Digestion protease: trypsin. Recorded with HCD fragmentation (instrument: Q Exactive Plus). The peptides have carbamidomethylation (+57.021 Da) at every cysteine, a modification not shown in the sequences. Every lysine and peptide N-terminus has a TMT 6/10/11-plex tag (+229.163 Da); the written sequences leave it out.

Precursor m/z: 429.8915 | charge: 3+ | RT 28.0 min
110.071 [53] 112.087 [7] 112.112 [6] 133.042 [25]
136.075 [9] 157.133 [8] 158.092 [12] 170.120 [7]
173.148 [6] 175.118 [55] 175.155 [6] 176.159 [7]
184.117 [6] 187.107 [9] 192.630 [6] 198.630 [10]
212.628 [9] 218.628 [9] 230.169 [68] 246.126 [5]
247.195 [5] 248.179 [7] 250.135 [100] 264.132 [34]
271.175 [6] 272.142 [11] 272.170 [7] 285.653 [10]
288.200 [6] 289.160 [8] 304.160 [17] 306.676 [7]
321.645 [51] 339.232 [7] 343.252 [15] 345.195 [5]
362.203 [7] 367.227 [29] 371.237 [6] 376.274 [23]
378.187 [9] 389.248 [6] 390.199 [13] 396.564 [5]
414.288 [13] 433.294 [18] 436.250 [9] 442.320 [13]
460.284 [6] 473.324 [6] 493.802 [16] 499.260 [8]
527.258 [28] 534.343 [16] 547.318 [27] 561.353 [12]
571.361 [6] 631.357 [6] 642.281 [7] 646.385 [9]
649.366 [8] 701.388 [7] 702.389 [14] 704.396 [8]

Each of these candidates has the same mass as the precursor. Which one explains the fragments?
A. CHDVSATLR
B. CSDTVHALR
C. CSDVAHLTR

A, i.e. CHDVSATLR. b and y ions with a match: 11 for A, 3 for B and 3 for C.

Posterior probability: 0.99
Annotated peaks: 110.07 [H immonium]; 112.09 [R-NH3 immonium]; 133.04 [C(cam) immonium]; 158.09 [y1-NH3]; 175.12 [y1]; 230.17 [cleaved tag]; 264.13 [b2^2+]; 271.18 [y2-NH3]; 288.20 [y2]; 321.65 [b3^2+]; 362.20 [a1]; 371.24 [y3-H2O]; 389.25 [y3]; 390.20 [b1]; 460.28 [y4]; 499.26 [a2]; 527.26 [b2]; 547.32 [y5]; 642.28 [b3]; 646.39 [y6]